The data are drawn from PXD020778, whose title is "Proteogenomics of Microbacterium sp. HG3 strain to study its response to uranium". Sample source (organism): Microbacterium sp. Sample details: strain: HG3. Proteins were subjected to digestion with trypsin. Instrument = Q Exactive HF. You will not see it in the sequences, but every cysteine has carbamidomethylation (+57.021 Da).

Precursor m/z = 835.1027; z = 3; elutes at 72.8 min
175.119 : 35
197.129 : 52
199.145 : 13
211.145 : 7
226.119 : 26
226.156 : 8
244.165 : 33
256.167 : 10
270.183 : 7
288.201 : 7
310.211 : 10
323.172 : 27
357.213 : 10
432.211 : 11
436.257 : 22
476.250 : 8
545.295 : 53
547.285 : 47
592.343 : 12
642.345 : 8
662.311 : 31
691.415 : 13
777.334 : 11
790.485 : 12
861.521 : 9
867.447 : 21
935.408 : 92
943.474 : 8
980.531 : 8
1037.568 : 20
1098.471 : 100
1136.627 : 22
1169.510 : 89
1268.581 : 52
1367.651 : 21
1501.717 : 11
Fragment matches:
1098.471	y10
935.408	y9
1169.510	y11
545.295	b5
1268.581	y12
547.285	y5
175.119	y1
662.311	y6
323.172	int(PPQ)
226.119	int(PQ)
1136.627	b11
436.257	int(LPPQ)
867.447	b8
1367.651	y13
1037.568	b10
199.145	int(VV)
592.343	int(PPQIGV)
432.211	b4
777.334	y7
256.167	int(GVV)
357.213	int(KDL)
476.250	y4
642.345	b6
980.531	b9
211.145	int(LP)
270.183	int(IGV)
Top candidate: TSKDLPPQIGVVVAYTGDDAETAR
Confidence: 0.90
Modified residues: none; Formula: C108H175N29O39; Calculated monoisotopic mass: 2502.2602 Da; Precursor mass error: +10.4 ppm; Explained intensity: 83%; Order taken from the database: T1-D4, P7-Q8, T16-G17, E21-A23